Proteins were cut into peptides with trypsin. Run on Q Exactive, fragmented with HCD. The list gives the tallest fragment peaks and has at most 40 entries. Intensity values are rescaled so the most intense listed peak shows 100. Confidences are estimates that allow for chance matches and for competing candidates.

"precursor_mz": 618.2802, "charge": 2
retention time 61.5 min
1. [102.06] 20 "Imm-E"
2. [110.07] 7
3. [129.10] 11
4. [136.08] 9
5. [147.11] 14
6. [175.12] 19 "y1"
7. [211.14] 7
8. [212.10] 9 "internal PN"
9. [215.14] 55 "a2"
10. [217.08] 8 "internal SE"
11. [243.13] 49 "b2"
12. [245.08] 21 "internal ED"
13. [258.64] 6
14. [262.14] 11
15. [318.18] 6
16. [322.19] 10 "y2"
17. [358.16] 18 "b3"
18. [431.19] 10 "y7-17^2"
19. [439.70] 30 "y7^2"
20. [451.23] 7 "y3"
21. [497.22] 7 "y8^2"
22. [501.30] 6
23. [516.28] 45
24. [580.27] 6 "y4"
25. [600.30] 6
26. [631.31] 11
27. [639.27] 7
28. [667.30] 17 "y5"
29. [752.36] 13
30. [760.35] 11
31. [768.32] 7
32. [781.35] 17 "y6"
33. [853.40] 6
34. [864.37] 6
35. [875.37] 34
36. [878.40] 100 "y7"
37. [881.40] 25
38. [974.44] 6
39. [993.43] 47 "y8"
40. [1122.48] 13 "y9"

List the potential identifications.
LEDPNSEEFR - confident, 99%
Looks chimeric with: LPPNTNDEVDEDPTGNK/3 at m/z 618.95, with y1 147.11, b2 211.14, y3 318.18, y5 516.28, y6 631.31, b7 752.36, y7 760.35, y8 875.37, b8 881.40, y9 974.44